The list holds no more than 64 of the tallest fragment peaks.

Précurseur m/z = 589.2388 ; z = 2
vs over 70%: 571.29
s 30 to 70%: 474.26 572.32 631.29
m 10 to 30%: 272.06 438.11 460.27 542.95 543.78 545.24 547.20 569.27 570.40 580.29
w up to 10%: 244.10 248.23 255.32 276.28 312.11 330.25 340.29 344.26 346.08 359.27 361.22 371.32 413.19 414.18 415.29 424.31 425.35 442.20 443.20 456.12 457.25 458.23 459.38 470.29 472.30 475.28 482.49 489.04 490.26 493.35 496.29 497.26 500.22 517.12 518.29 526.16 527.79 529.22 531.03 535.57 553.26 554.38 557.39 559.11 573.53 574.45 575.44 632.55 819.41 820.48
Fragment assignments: b3 = 244.10; y3-NH3 = 272.06; b4 = 359.27; y6-H2O = 442.20; y6-NH3 = 443.20; y6 = 460.27; y13(2+) = 496.29; y7-NH3 = 500.22; y7 = 517.12; b6-H2O = 529.22; b6 = 547.20; precursor-H2O(2+) = 580.29; y9 = 631.29; y11 = 819.41
Interpretation: DAGDGMGGGGGGGGR - firm, 99%
Modified residues: none
Chemical formula: C42H68N18O20S
Monoisotopic mass: 1176.4578 Da
Precursor mass error: +4.5 ppm
Explained intensity: 24%
Bond coverage: 6 of 14
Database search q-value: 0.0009
Observed mass: 1176.463 Da

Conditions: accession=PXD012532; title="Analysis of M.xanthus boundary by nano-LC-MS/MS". The sample is from Myxococcus xanthus DK 1622. Sample conditions: strain: DK1622; material: colony cells from interaction zone; medium: CTT agar (1.5%); pairing: wild type with wild type (non-boundary); genotype: wild type. Digestion enzyme: trypsin. Spectra were acquired by CID fragmentation; the instrument was LTQ Orbitrap Velos. Expect fragment mass errors of up to 0.5 m/z.